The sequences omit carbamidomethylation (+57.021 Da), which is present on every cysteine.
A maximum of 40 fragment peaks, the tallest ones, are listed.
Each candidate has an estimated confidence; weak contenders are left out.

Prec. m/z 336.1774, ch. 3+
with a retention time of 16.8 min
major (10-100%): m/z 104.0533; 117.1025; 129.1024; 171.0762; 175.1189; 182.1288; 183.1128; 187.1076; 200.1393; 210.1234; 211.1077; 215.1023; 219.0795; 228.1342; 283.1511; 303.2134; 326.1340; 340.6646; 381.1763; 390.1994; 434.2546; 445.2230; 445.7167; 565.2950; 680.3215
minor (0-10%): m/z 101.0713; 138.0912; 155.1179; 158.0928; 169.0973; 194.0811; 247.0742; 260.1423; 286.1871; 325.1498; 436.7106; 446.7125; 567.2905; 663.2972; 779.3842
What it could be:
1) VQVDMMKR - confident, 99%
Mods: none
Formula: C41H75N13O12S2
Theoretical neutral mass: 1005.5100 Da
Bonds covered: 6 of 7
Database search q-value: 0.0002
Source protein: Alpha-1-antitrypsin homolog (LOC106608112, A0A1S3SAE4)
Location: 248-255
Precursor neutral mass: 1005.510 Da
Order taken from the database: V1-Q2
Assignments: y1 +R (175.1189); y2 +K (303.2134); y3 +M (434.2546); y4 +M (565.2950); y4(2+) (283.1511); y5 +D (680.3215); y5(2+) (340.6646); y6 +V (779.3842); y6(2+) (390.1994); b2 +VQ (228.1342); y1-17 (158.0928); y2-17 (286.1871); y5-17 (663.2972); y7-18(2+) (445.2230); y7-17(2+) (445.7167); b2-18 (210.1234); b2-17 (211.1077); a2 (200.1393); int VD-28 (187.1076); int VD (215.1023); int DM-28 (219.0795); int DM (247.0742); int MK (260.1423); Q immonium (101.0713); M immonium (104.0533)

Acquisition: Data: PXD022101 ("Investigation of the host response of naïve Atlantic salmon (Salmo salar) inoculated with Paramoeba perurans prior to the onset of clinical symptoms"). This one is from Salmo salar. Experimental condition: material: blood serum. The protease used was trypsin. Instrument: Q Exactive (fragmentation by HCD).